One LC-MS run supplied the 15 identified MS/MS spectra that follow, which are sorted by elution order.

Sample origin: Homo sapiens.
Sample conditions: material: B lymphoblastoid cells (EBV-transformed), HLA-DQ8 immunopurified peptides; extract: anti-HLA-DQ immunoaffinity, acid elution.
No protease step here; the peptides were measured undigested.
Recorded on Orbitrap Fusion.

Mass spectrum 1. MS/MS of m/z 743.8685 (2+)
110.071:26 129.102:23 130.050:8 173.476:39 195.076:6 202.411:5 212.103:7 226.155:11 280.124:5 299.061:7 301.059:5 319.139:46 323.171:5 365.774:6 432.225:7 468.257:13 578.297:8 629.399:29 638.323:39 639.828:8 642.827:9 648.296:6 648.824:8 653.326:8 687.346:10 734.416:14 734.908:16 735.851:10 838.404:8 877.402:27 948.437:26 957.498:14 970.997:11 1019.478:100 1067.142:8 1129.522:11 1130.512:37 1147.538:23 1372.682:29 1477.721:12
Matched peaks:
110.071 → imm(H)
195.076 → b(2)-NH3+
212.103 → b(2)+
226.155 → internal PK
319.139 → y(2)+
323.171 → b(3)-NH3+
432.225 → y(3)+
468.257 → b(4)+
638.323 → y(11)++
648.296 → y(5)+
653.326 → b(12)++
877.402 → y(7)+
948.437 → y(8)+
1019.478 → y(9)+
1129.522 → y(10)-H2O+
1130.512 → y(10)-NH3+
1147.538 → y(10)+
1372.682 → y(12)+
Top hit: NPKQAATQSELHY
Confidence: very strong, 99%
Next best: none
Chemical formula: C64H99N19O22

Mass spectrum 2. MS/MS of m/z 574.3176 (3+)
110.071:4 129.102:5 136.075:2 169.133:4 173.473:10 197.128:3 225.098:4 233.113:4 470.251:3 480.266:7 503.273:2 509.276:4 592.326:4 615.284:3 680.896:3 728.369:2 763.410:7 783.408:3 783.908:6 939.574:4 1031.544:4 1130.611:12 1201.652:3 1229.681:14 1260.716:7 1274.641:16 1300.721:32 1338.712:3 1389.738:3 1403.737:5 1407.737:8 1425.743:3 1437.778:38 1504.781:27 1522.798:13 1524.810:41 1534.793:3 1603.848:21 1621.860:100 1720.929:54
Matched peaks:
110.071 → imm(H)
169.133 → a(2)+
197.128 → b(2)+
225.098 → internal SH
233.113 → y(2)+
1031.544 → y(10)+
1130.611 → y(11)+
1229.681 → y(12)+
1300.721 → y(13)+
1437.778 → y(14)+
1524.810 → y(15)+
1603.848 → b(16)+
1621.860 → y(16)+
1720.929 → precursor+
Top hit: VPSHAVVARTVGGKEDV
Confidence: very strong, 99%
Next best: none
Chemical formula: C74H125N23O24

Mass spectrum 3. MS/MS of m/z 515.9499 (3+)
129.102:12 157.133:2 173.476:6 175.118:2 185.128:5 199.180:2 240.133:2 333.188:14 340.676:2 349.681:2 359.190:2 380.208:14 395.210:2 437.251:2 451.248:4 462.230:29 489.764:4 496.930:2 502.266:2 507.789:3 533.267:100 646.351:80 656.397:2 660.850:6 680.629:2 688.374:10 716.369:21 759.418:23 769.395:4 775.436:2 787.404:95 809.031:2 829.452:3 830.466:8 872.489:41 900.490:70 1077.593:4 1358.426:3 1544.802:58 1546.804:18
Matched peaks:
157.133 → internal AL-CO
185.128 → internal AL
333.188 → y(3)+
349.681 → b(7)-H2O++
462.230 → y(4)+
533.267 → y(5)+
646.351 → y(6)+
688.374 → a(7)+
716.369 → b(7)+
769.395 → b(8)-H2O+
787.404 → b(8)+
830.466 → y(8)+
872.489 → a(9)+
900.490 → b(9)+
Top hit: SKRDTGAALLAESRA
Confidence: strong, 90%
Next best: none
Chemical formula: C63H112N22O23

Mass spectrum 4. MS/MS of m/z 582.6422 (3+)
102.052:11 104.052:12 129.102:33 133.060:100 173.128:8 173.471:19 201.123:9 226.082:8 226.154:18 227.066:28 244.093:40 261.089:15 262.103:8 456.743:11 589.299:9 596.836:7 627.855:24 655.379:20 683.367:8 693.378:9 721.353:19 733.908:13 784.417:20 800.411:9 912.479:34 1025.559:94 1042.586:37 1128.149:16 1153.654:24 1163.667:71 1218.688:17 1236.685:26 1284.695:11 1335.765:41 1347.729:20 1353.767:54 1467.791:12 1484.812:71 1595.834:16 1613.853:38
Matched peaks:
104.052 → imm(M)
133.060 → y(1)+
173.128 → internal TV-CO
201.123 → internal TV
226.154 → b(2)+
244.093 → y(2)-H2O+
261.089 → internal ME
262.103 → y(2)+
456.743 → b(8)++
627.855 → b(11)++
655.379 → b(6)+
721.353 → y(6)+
733.908 → b(13)-H2O++
784.417 → b(7)+
800.411 → y(14)-H2O++
912.479 → b(8)+
1025.559 → b(9)+
1153.654 → b(10)+
1236.685 → b(11)-H2O+
1335.765 → b(12)-H2O+
1353.767 → b(12)+
1467.791 → b(13)-NH3+
1484.812 → b(13)+
1595.834 → b(14)-H2O+
1613.853 → b(14)+
Top hit: KPKATEEQLKTVMEN
Confidence: very strong, 99%
Next best: none
Chemical formula: C74H128N20O26S

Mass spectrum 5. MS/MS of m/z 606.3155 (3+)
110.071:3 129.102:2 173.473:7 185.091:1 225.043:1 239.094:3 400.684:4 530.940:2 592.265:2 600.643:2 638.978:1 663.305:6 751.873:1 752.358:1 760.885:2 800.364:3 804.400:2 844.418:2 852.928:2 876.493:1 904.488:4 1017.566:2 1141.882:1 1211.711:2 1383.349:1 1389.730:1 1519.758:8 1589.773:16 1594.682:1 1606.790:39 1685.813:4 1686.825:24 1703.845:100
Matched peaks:
110.071 → imm(H)
185.091 → internal PS
400.684 → y(7)++
592.265 → y(5)+
600.643 → precursor-NH3+++
663.305 → y(6)+
751.873 → y(13)-NH3++
800.364 → y(7)+
1017.566 → b(9)+
1519.758 → y(13)+
1589.773 → y(14)-NH3+
1606.790 → y(14)+
1685.813 → y(15)-H2O+
1686.825 → y(15)-NH3+
1703.845 → y(15)+
Top hit: LPSYIRSTVHASRESN
Confidence: strong, 90%
Next best: none
Chemical formula: C77H125N25O26

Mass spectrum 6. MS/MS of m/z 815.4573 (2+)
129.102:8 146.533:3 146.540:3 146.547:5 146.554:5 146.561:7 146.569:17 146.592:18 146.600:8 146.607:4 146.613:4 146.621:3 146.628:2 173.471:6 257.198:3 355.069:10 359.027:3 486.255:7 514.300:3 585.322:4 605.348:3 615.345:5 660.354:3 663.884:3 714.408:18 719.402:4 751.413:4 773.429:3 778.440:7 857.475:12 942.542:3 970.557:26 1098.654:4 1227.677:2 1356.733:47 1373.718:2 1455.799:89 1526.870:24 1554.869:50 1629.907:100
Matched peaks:
257.198 → b(2)+
486.255 → internal KEEV
514.300 → b(4)+
605.348 → b(10)-H2O++
615.345 → b(5)+
660.354 → y(6)+
719.402 → b(12)-H2O++
751.413 → y(13)++
773.429 → y(7)+
857.475 → b(7)+
970.557 → b(8)+
1098.654 → b(9)+
1227.677 → b(10)+
1356.733 → b(11)+
1373.718 → y(12)+
1455.799 → b(12)+
1526.870 → a(13)+
1554.869 → b(13)+
1629.907 → precursor+
Top hit: KKEQTIEIKEEVVG
Confidence: very strong, 99%
Next best: none
Chemical formula: C71H124N18O25

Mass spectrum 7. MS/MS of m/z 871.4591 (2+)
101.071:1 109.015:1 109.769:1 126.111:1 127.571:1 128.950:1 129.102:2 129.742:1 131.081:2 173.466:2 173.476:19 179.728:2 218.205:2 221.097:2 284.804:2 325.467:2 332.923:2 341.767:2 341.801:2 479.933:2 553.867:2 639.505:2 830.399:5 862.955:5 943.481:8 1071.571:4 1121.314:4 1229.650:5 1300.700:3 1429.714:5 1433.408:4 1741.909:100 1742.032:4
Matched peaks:
101.071 → imm(Q)
830.399 → y(8)+
862.955 → precursor-NH3++
943.481 → y(9)+
1071.571 → y(10)+
1229.650 → y(12)+
1300.700 → y(13)+
1429.714 → y(14)+
1741.909 → precursor+
Top hit: LAQEAASKLTRAPDSPS
Confidence: strong, 90%
Next best: none
Chemical formula: C73H124N22O27

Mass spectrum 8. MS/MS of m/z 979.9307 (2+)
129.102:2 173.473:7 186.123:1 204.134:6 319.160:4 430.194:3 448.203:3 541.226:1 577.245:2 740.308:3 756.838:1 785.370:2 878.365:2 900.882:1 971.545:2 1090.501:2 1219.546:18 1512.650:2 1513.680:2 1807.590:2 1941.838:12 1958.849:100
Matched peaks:
129.102 → y(1)-H2O+
186.123 → y(2)-H2O+
204.134 → y(2)+
319.160 → y(3)+
430.194 → y(4)-H2O+
448.203 → y(4)+
577.245 → y(5)+
740.308 → y(6)+
785.370 → b(7)+
878.365 → b(15)++
1090.501 → b(10)+
1219.546 → b(11)+
1958.849 → precursor+
Top hit: GTFAHRDFSAEYEEDGK
Confidence: very strong, 99%
Next best: none
Chemical formula: C85H119N23O31

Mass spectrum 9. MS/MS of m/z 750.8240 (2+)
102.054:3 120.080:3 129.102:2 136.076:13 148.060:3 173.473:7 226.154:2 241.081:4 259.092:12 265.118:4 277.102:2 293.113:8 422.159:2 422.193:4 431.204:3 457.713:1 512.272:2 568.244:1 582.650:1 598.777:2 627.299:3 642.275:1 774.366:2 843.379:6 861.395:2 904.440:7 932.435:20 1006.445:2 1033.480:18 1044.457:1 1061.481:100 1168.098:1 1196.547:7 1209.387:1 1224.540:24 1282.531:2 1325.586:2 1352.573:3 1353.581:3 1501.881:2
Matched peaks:
102.054 → imm(E)
120.080 → imm(F)
136.076 → imm(Y)
148.060 → y(1)+
259.092 → y(2)-H2O+
265.118 → internal EY-CO
277.102 → y(2)+
293.113 → internal EY
422.159 → y(3)-H2O+
422.193 → b(7)-H2O++
431.204 → b(7)++
457.713 → b(8)-H2O++
512.272 → b(4)+
627.299 → b(5)+
774.366 → b(6)+
861.395 → b(7)+
904.440 → a(8)+
932.435 → b(8)+
1033.480 → a(9)+
1044.457 → b(9)-NH3+
1061.481 → b(9)+
1196.547 → a(10)+
1224.540 → b(10)+
1282.531 → y(10)+
1325.586 → a(11)+
1353.581 → b(11)+
Top hit: FAHRDFSAEYEE
Confidence: very strong, 99%
Next best: none
Chemical formula: C67H89N17O23

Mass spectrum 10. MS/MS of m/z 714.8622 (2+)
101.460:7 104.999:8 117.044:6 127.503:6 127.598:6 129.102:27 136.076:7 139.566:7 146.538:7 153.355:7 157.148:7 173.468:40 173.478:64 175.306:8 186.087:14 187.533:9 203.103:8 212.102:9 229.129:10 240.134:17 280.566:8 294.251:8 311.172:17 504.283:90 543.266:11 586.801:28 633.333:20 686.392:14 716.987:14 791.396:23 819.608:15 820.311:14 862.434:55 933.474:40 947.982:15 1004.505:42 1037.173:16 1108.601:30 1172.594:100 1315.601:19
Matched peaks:
186.087 → b(3)+
240.134 → internal APA
311.172 → internal APAA
504.283 → y(4)+
586.801 → y(12)++
633.333 → y(5)+
791.396 → y(7)+
862.434 → y(8)+
933.474 → y(9)+
1004.505 → y(10)+
1108.601 → y(12)-CH4SO+
1172.594 → y(12)+
Top hit: GAGAPAAAASAEPKIM(ox)
Confidence: very strong, 98%
Next best: none
Chemical formula: C60H101N17O21S

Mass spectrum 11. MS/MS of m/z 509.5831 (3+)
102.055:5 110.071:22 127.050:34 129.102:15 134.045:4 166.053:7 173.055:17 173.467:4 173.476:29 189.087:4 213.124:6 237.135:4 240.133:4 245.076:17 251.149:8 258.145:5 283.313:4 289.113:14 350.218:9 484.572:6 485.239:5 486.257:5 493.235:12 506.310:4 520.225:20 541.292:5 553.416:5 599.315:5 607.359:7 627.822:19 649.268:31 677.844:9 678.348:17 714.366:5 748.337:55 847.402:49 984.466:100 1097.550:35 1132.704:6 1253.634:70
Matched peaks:
102.055 → imm(E)
110.071 → imm(H)
134.045 → y(1)+
173.055 → b(2)+
237.135 → internal HV
240.133 → internal EK-H2O
245.076 → y(2)-H2O+
251.149 → internal IH
258.145 → internal EK
350.218 → internal VIH
486.257 → internal VEKE
520.225 → y(4)+
649.268 → y(5)+
677.844 → y(12)++
748.337 → y(6)+
847.402 → y(7)+
984.466 → y(8)+
1097.550 → y(9)+
1253.634 → y(11)+
Top hit: GDTGVIHVVEKEED
Confidence: very strong, 99%
Next best: none
Chemical formula: C64H103N17O26

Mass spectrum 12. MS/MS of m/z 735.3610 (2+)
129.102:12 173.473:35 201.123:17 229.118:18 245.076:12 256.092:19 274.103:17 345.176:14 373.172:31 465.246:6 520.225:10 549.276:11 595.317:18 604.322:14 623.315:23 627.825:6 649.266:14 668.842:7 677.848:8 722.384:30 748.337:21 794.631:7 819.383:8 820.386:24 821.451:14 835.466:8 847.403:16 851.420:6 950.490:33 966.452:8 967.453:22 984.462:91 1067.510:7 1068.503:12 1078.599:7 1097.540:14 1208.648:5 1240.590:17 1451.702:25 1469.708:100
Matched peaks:
201.123 → internal VE-CO
229.118 → internal VE
245.076 → y(2)-H2O+
256.092 → b(3)-H2O+
274.103 → b(3)+
345.176 → a(4)+
373.172 → b(4)+
465.246 → internal HVVE
520.225 → y(4)+
549.276 → y(9)++
595.317 → b(11)-H2O++
604.322 → b(11)++
623.315 → b(6)+
649.266 → y(5)+
668.842 → b(12)++
677.848 → y(12)++
722.384 → b(7)+
748.337 → y(6)+
821.451 → b(8)+
847.403 → y(7)+
950.490 → b(9)+
966.452 → y(8)-H2O+
984.462 → y(8)+
1078.599 → b(10)+
1097.540 → y(9)+
1469.708 → precursor+
Top hit: DTGVIHVVEKEED
Confidence: very strong, 99%
Next best: none
Chemical formula: C62H100N16O25

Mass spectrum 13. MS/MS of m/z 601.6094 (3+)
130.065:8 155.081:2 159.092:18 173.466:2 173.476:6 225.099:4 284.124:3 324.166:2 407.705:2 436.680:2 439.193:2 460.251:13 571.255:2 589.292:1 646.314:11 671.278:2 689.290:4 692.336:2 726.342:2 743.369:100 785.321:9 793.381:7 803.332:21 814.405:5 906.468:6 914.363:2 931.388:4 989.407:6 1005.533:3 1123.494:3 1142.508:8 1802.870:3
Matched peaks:
155.081 → internal PG
159.092 → imm(W)
225.099 → b(2)+
284.124 → internal PGE
324.166 → b(3)+
407.705 → y(8)++
439.193 → b(4)+
460.251 → y(4)+
589.292 → y(5)+
646.314 → y(6)+
671.278 → b(6)-H2O+
689.290 → b(6)+
726.342 → y(7)-NH3+
743.369 → y(7)+
785.321 → b(7)-H2O+
803.332 → b(7)+
814.405 → y(8)+
989.407 → b(8)+
Top hit: SHVDYSNWAPGEPTSR
Confidence: very strong, 99%
Next best: none
Chemical formula: C78H111N23O27

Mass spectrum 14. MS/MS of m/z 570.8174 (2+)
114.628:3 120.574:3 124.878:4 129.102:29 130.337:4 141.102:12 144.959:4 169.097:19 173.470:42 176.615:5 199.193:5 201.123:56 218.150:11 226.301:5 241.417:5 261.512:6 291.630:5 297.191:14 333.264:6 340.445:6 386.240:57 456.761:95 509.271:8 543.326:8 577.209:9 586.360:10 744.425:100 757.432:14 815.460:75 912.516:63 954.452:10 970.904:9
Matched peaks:
141.102 → internal PA-CO
169.097 → internal PA
201.123 → a(2)+
218.150 → y(2)+
297.191 → internal PAK
386.240 → y(4)+
456.761 → y(10)++
586.360 → y(6)+
744.425 → y(8)+
815.460 → y(9)+
912.516 → y(10)+
Top hit: DLPASASLPAKA
Confidence: very strong, 99%
Next best: none
Chemical formula: C50H85N13O17

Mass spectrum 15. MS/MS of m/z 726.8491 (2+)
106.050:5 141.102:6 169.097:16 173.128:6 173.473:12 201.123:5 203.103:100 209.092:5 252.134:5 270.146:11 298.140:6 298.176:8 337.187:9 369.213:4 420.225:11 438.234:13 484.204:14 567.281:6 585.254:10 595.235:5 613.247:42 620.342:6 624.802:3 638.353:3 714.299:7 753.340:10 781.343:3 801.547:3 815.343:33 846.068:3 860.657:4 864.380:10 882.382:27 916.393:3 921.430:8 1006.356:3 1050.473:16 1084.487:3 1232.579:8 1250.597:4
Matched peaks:
106.050 → y(1)+
141.102 → internal PA-CO
169.097 → internal PA
173.128 → a(2)+
201.123 → b(2)+
203.103 → y(2)+
252.134 → internal PAT-H2O
270.146 → internal PAT
298.140 → internal PAE
298.176 → b(3)+
337.187 → internal PAPA
369.213 → b(4)+
438.234 → internal PAPAT
484.204 → internal PAEGE
567.281 → internal PATPAE
613.247 → internal PAEGEE
620.342 → b(7)-H2O+
638.353 → b(7)+
815.343 → y(8)+
916.393 → y(9)+
1084.487 → y(11)+
1232.579 → b(13)-H2O+
1250.597 → b(13)+
Top hit: SLPAPATPAEGEEPS
Confidence: very strong, 99%
Next best: none
Chemical formula: C62H97N15O25